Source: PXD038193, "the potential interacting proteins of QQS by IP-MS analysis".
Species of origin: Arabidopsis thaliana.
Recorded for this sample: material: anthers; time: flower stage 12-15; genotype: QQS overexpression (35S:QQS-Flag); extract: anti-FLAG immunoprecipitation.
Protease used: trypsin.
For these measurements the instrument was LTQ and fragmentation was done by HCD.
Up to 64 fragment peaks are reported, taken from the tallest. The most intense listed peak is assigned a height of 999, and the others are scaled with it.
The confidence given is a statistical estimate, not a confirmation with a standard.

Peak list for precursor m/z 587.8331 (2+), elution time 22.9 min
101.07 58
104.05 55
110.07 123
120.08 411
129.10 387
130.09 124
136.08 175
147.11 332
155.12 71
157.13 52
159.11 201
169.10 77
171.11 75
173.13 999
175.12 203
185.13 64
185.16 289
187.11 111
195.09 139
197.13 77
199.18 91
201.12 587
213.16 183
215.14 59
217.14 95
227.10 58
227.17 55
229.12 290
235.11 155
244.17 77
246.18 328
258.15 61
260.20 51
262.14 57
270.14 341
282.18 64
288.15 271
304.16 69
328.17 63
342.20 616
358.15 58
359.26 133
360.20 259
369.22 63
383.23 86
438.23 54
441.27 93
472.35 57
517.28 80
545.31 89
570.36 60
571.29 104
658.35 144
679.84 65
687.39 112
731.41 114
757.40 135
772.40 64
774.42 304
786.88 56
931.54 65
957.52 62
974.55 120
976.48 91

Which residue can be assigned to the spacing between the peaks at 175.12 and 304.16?
Measured gap 129.04 versus residue mass 129.04: a match to glutamate (E).

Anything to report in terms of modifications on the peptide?
No, none.

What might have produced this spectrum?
{"SISRSVIQER": "secure"}

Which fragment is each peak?
175.12 y1
304.16 y2
731.41 y6
974.55 y8
201.12 b2
288.15 b3
957.52 y8-NH3
270.14 b3-H2O
173.13 a2
101.07 immonium Q

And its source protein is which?
RNase H type-1 domain-containing protein (AXX17_At2g07140, A0A178VQN2), residues 105 to 114; the same sequence is also encoded elsewhere (other genes: 1).

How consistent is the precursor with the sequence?
The calculated m/z equals 587.8306; accordingly, the error equals +4.3 ppm.

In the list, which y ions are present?
y1, y2, y6 and y8.

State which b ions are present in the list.
b2 and b3.